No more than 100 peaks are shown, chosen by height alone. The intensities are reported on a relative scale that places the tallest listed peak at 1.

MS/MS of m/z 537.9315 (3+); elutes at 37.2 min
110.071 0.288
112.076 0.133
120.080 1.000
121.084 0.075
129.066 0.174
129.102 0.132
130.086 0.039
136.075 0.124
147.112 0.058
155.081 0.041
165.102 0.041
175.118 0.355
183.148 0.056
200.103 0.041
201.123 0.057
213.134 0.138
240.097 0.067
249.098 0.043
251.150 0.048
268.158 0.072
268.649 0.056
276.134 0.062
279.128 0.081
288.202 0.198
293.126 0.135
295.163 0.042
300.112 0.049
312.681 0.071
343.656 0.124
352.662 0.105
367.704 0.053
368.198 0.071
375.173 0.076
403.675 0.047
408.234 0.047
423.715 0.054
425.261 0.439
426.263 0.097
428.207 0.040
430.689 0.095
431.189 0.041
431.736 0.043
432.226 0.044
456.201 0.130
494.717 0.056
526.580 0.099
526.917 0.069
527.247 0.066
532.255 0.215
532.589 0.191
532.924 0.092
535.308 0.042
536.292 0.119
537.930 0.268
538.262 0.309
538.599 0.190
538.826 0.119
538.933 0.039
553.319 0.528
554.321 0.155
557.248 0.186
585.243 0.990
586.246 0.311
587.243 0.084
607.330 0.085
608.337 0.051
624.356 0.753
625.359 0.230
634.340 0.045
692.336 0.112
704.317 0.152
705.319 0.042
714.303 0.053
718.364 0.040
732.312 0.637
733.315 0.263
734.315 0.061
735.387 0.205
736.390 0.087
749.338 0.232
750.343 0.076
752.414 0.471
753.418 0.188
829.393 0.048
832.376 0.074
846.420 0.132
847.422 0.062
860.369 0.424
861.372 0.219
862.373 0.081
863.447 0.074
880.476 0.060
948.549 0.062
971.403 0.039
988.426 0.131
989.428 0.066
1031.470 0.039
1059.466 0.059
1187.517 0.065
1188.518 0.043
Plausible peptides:
#1 C[+39.9949]RREFQQAQHLR (75%)
Ions assigned:
110.071	immonium H
120.080	immonium F
121.084	immonium F 13C
175.118	y(1)
200.103	int. QA
213.134	y(3)^2
251.150	int. HL
268.649	y(4)-17^2
276.134	int. FQ
288.202	y(2)
293.126	b(4)^2
300.112	b(2)
312.681	y(5)^2
368.198	y(6)-17^2
408.234	y(3)-17
425.261	y(3)
426.263	y(3) 13C
430.689	b(6)^2
431.189	b(6)^2 13C
432.226	y(7)-17^2
494.717	b(7)^2
532.255	precursor-17^3
532.589	precursor-17^3 13C
532.924	precursor-17^3 13C2
535.308	y(4)-18
536.292	y(4)-17
537.930	precursor^3
538.262	precursor^3 13C
538.599	precursor^3 13C2
538.933	precursor^3 13C3
553.319	y(4)
554.321	y(4) 13C
585.243	b(4)
586.246	b(4) 13C
607.330	y(5)-17
608.337	y(5)-17 13C
624.356	y(5)
625.359	y(5) 13C
714.303	b(5)-18
732.312	b(5)
733.315	b(5) 13C
734.315	b(5) 13C2
735.387	y(6)-17
736.390	y(6)-17 13C
752.414	y(6)
753.418	y(6) 13C
860.369	b(6)
861.372	b(6) 13C
862.373	b(6) 13C2
863.447	y(7)-17
880.476	y(7)
971.403	b(7)-17
988.426	b(7)
989.428	b(7) 13C
1059.466	b(8)
1187.517	b(9)
1188.518	b(9) 13C

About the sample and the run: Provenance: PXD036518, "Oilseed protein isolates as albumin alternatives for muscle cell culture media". Sample details: organism: Brassica napus; material: rapeseed protein isolate; extract: alkaline extraction, acid precipitation, soluble at pH 7.2, ultrafiltration 3 kDa. Protein digestion was performed with trypsin. Fragmentation: HCD; instrument: Orbitrap Exploris 480.